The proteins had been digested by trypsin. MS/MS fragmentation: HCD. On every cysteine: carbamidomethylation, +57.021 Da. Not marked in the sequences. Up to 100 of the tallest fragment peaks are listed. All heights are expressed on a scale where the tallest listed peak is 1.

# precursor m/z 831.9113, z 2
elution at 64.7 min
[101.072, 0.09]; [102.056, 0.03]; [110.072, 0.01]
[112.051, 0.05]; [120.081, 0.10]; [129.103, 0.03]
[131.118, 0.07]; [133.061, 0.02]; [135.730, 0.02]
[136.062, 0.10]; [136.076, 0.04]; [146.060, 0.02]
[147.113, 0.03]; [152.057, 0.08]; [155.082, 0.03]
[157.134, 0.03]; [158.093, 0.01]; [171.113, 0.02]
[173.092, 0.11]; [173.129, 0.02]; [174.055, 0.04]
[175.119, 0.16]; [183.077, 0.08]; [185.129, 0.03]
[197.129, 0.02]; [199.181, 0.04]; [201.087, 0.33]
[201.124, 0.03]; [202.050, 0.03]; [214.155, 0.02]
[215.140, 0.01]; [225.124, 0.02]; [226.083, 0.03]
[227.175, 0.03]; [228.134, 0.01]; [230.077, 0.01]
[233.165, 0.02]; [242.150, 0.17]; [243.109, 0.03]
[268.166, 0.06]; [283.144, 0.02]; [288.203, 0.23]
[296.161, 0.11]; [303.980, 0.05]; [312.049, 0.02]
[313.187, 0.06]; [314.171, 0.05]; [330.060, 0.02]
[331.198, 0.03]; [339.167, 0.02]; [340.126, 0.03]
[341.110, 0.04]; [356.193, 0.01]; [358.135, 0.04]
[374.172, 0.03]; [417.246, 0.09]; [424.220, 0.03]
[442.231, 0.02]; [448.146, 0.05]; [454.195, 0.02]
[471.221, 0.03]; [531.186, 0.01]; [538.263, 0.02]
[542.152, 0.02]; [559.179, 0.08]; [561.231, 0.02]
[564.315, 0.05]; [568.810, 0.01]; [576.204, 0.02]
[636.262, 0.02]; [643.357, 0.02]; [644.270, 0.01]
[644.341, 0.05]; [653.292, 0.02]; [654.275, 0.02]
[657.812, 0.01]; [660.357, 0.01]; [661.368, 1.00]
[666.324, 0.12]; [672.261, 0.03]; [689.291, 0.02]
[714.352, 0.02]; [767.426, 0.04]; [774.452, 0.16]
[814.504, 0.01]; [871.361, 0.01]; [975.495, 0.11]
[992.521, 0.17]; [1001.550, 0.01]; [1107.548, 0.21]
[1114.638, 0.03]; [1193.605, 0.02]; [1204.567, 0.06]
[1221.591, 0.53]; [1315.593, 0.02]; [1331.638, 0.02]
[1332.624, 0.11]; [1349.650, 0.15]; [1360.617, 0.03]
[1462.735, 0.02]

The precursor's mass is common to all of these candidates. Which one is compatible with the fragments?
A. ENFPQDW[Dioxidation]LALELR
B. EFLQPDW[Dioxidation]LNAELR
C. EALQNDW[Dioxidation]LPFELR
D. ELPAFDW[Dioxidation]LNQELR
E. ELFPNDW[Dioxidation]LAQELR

EALQNDW[Dioxidation]LPFELR, listed as C. Ion types: b and y; matched: 3 for A, 3 for B, 14 for C, 3 for D and 3 for E.

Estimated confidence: high, 90%
Ion assignments: 175.119: y1+, 288.203: y2+, 417.246: y3+, 564.315: y4+, 661.368: y5+, 774.452: y6+, 992.521: y7+, 1107.548: y8+, 1221.591: y9+, 1349.650: y10+, 1462.735: y11+, 201.087: b2+, 314.171: b3+, 442.231: b4+, 158.093: y1-NH3+, 643.357: y5-H2O+, 644.341: y5-NH3+, 975.495: y7-NH3+, 1204.567: y9-NH3+, 1331.638: y10-H2O+, 1332.624: y10-NH3+, 666.324: y10-H2O++, 183.077: b2-H2O+, 296.161: b3-H2O+, 424.220: b4-H2O+, 538.263: b5-H2O+, 653.292: b6-H2O+, 654.275: b6-NH3+, 871.361: b7-H2O+, 102.056: a1+, 173.092: a2+, 157.134: internal AL-CO, 185.129: internal AL, 214.155: internal LQ-CO, 230.077: internal ND, 242.150: internal LQ, 243.109: internal QN, 313.187: internal ALQ, 356.193: internal LQN, 358.135: internal QND, 374.172: internal PFE, 448.146: internal NDW[Dioxidation], 471.221: internal LQND, 561.231: internal NDW[Dioxidation]L, 576.204: internal QNDW[Dioxidation], 101.072: imm. Q, 120.081: imm. F